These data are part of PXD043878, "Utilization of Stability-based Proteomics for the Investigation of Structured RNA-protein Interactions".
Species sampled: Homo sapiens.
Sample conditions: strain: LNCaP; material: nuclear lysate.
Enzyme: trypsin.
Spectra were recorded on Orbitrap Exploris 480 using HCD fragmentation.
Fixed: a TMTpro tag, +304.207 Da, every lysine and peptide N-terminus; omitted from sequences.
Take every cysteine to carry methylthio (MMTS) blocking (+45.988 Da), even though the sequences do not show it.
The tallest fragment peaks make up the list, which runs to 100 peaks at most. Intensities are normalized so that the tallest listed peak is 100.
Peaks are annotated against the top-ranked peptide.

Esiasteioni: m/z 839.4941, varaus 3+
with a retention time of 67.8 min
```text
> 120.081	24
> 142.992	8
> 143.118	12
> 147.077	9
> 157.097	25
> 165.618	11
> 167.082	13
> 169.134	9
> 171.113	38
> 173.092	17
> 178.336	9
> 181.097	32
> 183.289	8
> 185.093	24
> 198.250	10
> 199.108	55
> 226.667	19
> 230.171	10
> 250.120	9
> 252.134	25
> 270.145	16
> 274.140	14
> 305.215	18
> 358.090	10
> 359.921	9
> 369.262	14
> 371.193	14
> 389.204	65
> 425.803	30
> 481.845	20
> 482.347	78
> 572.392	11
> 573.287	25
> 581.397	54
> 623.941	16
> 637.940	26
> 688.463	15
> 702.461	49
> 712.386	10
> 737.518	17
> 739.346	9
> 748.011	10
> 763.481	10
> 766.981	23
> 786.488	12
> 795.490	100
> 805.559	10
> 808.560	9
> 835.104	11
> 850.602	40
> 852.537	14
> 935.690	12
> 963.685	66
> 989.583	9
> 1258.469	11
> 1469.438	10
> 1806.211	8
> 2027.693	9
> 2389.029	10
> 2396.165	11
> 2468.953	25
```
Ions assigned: 389.204 y4, 573.287 y6, 737.518 b1, 369.262 b1++, 850.602 b2, 425.803 b2++, 963.685 b3, 482.347 b3++, 581.397 b5++, 637.940 b6++, 702.461 b7++, 766.981 b8++, 795.490 b9++, 173.092 y2-H2O, 274.140 y3-H2O, 371.193 y4-H2O, 572.392 b5-H2O++, 786.488 b9-H2O++, 935.690 a3, 143.118 internal GL-CO, 157.097 internal PS-CO, 167.082 internal PS-H2O, 171.113 internal GL, 181.097 internal PT-H2O, 185.093 internal PS, 199.108 internal PT, 252.134 internal PTA-H2O, 270.145 internal PTA, 305.215 whole tag
Putative IDs: {"KIIPTLEEGLQLPSPTAT": "99%"}
Modified residues: only the fixed ones | Monoisotopic mass: 2515.4758 Da | Error: -6.1 ppm | Cleavages seen: 10 of 17 | Source protein: Heterogeneous nuclear ribonucleoprotein K (HNRNPK, P61978) | Protein positions: 103-120 | Organism: Homo sapiens | Observed mass: 2515.460 Da